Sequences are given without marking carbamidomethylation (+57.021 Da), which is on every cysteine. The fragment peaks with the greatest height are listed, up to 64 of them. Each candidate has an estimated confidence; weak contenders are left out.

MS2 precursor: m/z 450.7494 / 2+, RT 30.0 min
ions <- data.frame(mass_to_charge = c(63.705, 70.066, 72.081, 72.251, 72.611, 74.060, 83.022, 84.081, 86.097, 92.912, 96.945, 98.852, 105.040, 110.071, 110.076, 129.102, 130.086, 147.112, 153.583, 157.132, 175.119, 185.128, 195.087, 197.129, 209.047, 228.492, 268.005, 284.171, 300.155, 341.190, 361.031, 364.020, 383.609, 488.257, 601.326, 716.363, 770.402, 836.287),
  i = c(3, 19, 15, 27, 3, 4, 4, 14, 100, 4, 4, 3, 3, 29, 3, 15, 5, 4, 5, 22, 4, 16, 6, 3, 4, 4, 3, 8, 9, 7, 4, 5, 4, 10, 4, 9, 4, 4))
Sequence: LADIFGHK, probability 0.99
Elemental formula: C42H65N11O11 | Monoisotopic mass: 899.4865 Da | Share of listed intensity explained: 64% | Bonds covered: 6 of 7 | From protein: phenylalanine--tRNA ligase (pheT, A0A0K2G731) | Protein's organism: Nitrospira moscoviensis | Neutral mass: 899.484 Da
Fragment assignments: 86.10 = Imm-L/I, 110.07 = Imm-H, 157.13 = a2, 185.13 = b2, 129.10 = y1-H2O, 84.08 = Imm-K-NH3, 488.26 = y4, 716.36 = y6, 300.16 = b3, 284.17 = y2, 341.19 = y3, 195.09 = internal GH, 130.09 = y1-NH3, 147.11 = y1

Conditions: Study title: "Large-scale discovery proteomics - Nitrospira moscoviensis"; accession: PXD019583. The sample was taken from Nitrospira moscoviensis. The sample: run type: fraction series; strain: M-1; genome: NZ_CP011801.1; material: cells; medium: NOB mineral salts medium with nitrite; setting: membrane bioreactor, steady state; extract: soluble protein fraction, high pH reversed-phase fractionated; fraction: high pH fraction 6. For digestion, trypsin was used. Measured on Q Exactive.